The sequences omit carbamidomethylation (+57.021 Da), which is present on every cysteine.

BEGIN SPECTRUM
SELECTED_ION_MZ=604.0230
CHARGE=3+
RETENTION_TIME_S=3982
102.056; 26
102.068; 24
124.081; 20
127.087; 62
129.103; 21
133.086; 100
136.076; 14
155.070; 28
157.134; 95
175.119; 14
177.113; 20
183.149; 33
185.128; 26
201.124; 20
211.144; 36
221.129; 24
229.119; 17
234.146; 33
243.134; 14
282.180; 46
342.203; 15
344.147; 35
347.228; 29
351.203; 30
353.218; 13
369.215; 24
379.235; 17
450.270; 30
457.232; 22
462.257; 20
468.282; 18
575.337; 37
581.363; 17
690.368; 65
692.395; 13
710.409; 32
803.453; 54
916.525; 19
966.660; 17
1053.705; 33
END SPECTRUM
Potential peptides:
- ALPLASVLEILDLDLSK - 0.99
Mods: none; Chemical formula: C83H144N18O26; Precursor mass error: -1.5 ppm; Bond coverage: 9 of 16; Cleavage: one end was not made by the enzyme
Peaks accounted for: 102.06 [imm(E)], 129.10 [y1-H2O], 157.13 [a2], 185.13 [b2], 234.15 [y2], 282.18 [b3], 342.20 [VLE internal], 344.15 [DLD internal], 347.23 [y3], 369.22 [PLAS internal], 457.23 [LDLD internal], 462.26 [y4], 468.28 [PLASV internal], 575.34 [y5], 581.36 [PLASVL internal], 690.37 [y6], 803.45 [y7], 916.53 [y8]

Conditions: Taxon: Methylomonas sp. Cell lysate proteins (100 µg) in TEAB reduced with DTT, alkylated with IAA, trypsin-digested, desalted on Oasis HLB; nanoLC on PepMap C18 50 cm, 130 min gradient; Q Exactive Plus positive mode, data-dependent top 12. Sample conditions: strain: DH-1; material: cells; medium: nitrate mineral salts medium with 20% methane. Digestion enzyme: trypsin. Measured on Q Exactive Plus (HCD).